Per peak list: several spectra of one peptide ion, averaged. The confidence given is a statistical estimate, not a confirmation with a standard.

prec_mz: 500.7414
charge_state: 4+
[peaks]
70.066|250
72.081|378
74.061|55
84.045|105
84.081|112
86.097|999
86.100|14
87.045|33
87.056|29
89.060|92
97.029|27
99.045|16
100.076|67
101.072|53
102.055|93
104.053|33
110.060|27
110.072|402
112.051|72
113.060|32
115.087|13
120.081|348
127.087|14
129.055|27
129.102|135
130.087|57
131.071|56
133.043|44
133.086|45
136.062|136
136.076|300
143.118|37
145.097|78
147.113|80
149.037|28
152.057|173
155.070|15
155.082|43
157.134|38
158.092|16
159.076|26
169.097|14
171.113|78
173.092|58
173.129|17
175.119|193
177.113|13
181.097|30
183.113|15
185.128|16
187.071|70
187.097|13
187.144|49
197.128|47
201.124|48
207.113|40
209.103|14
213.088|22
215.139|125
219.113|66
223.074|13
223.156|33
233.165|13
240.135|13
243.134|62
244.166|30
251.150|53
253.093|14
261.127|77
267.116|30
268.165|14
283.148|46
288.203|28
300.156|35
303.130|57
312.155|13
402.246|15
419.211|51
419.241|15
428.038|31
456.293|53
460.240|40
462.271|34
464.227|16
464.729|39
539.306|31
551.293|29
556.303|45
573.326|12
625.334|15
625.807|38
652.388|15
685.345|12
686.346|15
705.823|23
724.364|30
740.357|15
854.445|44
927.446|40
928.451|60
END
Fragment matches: 175.119: y1 +R; 288.203: y2 +L; 419.241: y3 +M; 556.303: y4 +H; 685.345: y5 +E; 927.446: y8 +GNA; 464.227: y8^2; 187.071: b2 +AD; 158.092: y1-NH3; 159.076: a2; 300.156: LGE internal; 72.081: imm. V; 74.061: imm. T; 84.045: imm. E-H2O; 86.097: imm. L/I; 87.056: imm. N; 102.055: imm. E; 104.053: imm. M; 110.072: imm. H; 133.043: imm. C(cam)
Possible peptides:
1. ADC(cam)RATLGEVGNAEHMLR	high, 90%
PTMs: carbamidomethylation on C3 | Elemental formula: C80H134N28O28S2 | Calculated mass: 1998.9364 Da | Share of listed intensity explained: 39% | From protein: Large ribosomal subunit protein uL2 (rplB, P60422) | Position in protein: 186-203 | Order not shown by the fragments: A1-D2, C3-V10, G11-A13

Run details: Sample from Escherichia coli. The technique used to fragment the peptides was HCD.